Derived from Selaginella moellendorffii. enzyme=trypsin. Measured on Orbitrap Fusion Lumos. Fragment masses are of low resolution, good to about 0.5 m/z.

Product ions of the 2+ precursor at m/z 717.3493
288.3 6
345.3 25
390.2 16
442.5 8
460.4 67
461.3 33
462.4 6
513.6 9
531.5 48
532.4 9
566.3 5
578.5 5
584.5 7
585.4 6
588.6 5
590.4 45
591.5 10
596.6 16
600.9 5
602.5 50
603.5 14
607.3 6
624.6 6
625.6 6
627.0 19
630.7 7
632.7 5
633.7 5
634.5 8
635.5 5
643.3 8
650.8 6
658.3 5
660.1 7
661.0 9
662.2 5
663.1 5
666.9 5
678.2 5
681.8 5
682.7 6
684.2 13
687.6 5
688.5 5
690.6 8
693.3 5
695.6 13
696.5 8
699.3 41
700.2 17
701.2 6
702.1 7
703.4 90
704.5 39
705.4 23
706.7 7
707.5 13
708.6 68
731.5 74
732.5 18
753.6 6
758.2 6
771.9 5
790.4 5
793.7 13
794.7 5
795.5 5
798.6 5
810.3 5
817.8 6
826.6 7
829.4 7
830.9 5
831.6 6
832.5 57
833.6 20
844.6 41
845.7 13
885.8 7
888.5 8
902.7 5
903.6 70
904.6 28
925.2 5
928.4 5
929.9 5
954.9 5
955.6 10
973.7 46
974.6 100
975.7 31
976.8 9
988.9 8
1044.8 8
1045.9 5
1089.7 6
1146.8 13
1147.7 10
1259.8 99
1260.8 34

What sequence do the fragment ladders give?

Taking the precursor at m/z 717.3493 with its charge of 2+, we get a neutral mass of 1432.684 Da.

The y-ion series, read from the C-terminus, with a start of 19.018 (water plus a proton):
y2 288.3: +269.3 = a gap that fits L/I + R (order open)
y3 345.3: +57.0 = G
y4 460.4: +115.1 = D
y5 531.5: +71.1 = A
y6 602.5: +71.0 = A
y7 731.5: +129.0 = E
y8 844.6: +113.1 = L/I
y9 973.7: +129.1 = E
y10 1044.8: +71.1 = A
What is left from the last y ion to MH+: 388.9 = a gap, not read here

b series, read from the N-terminus, starting from a proton (1.007):
b 390.2: +389.2 = a gap, not read here
b 590.4: +200.2 = a gap that fits A + E, or C + P, or L/I + S, or T + V (order open)
b 703.4: +113.0 = L/I
b 832.5: +129.1 = E
b 903.6: +71.1 = A
b 974.6: +71.0 = A
b 1089.7: +115.1 = D
b 1146.8: +57.1 = G
b 1259.8: +113.0 = L/I
Gap from the last b ion to MH+ - H2O: 155.9 = R

From these steps alone: <gap 389.2>AELEAADGLR. Any L could be I.

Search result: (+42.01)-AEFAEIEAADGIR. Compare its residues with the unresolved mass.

(+42.01)-AEF accounts for the 389.2 gap (calc. 389.159).
The whole peptide comes to 1432.683 Da, against 1432.684 measured.

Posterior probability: 99%
Explained peaks: 974.6: b9; 1259.8: b12; 703.4: b6; 731.5: y7; 903.6: b8; 708.6: p-H2O++; 460.4: y4; 832.5: b7; 602.5: y6; 531.5: y5; 973.7: y9; 590.4: b5; 844.6: y8; 704.5: b6 isotope; 1260.8: b12 isotope; 975.7: b9 isotope; 904.6: b8 isotope; 345.3: y3; 833.6: b7 isotope; 732.5: y7 isotope; 596.6: y11++; 390.2: b3; 603.5: y6 isotope; 1146.8: b11; 845.7: y8 isotope; 955.6: y9-H2O; 1147.7: b11 isotope; 591.5: b5 isotope; 532.4: y5 isotope; 661.0: y12++; 442.5: y4-H2O; 1044.8: y10; 584.5: y6-H2O; 826.6: y8-H2O; 288.3: y2; 1089.7: b10; 1045.9: y10 isotope